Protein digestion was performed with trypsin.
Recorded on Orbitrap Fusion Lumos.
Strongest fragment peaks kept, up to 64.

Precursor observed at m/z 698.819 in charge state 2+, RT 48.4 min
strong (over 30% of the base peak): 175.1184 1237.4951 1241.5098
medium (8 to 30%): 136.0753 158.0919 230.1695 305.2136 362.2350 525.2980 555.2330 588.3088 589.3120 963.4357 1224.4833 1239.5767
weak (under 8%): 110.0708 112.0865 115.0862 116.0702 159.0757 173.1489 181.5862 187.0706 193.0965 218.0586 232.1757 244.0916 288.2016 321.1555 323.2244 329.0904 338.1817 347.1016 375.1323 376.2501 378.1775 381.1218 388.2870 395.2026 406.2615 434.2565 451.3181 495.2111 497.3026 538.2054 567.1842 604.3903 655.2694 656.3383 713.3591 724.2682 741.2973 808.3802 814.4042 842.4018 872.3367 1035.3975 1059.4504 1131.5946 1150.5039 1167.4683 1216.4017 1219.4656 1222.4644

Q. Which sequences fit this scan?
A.
1. (tmtpro)-GYMGEC(cam)GYR | secure

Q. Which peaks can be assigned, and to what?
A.
imm R-NH3 112.0865
imm Y 136.0753
y(1)-NH3 158.0919
y(1) 175.1184
cleaved tag 305.2136
y(2)-NH3 321.1555
internal GEC(cam)-H2O 329.0904
y(2) 338.1817
internal GEC(cam) 347.1016
b(1) 362.2350
y(3)-NH3 378.1775
internal C(cam)GY 381.1218
y(3) 395.2026
a(2) 497.3026
b(2) 525.2980
y(4)-NH3 538.2054
y(4) 555.2330
b(3) 656.3383
b(4) 713.3591
y(6)-NH3 724.2682
y(6) 741.2973
a(5) 814.4042
b(5) 842.4018
y(7) 872.3367
y(8) 1035.3975
b(7) 1059.4504

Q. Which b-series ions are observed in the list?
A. b1, b2, b3, b4, b5 and b7.

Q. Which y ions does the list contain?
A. y1, y2, y3, y4, y6, y7 and y8.